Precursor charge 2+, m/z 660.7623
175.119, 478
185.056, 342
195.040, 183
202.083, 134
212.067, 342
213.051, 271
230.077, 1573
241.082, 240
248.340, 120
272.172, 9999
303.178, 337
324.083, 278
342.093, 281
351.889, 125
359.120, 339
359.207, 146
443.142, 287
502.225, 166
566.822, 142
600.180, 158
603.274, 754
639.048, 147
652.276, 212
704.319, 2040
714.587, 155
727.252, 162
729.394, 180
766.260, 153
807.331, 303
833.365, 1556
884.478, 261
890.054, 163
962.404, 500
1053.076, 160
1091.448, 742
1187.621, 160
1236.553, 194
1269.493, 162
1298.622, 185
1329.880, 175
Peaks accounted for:
175.119 → y1 +R
272.172 → y2 +P
502.225 → y4 +DD
603.274 → y5 +T
704.319 → y6 +T
833.365 → y7 +E
962.404 → y8 +E
1091.448 → y9 +E
230.077 → b2 +DN
359.120 → b3 +E
212.067 → b2-H2O
213.051 → b2-NH3
342.093 → b3-NH3
600.180 → b5-NH3
202.083 → a2
Rank 1: DNEEETTDDPR
Estimated confidence: 99%
Not ruled out: none found
Calculated mass: 1319.5113 Da
Mass error: -1.0 ppm
Matched intensity: 80%
Precursor neutral mass: 1319.510 Da
Order taken from the database: D1-N2

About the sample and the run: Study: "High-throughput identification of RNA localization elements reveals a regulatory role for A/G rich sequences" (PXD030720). Sample species: Mus musculus. Experimental condition: material: RNA pull-down eluate from differentiated neuronal cell lysate; extract: desthiobiotinylated RNA affinity purification. The proteins were cleaved with trypsin. Analysis was carried out on Q Exactive HF. Peaks come from MaxQuant's processed lists, in which most multiply charged fragments are given as 1+.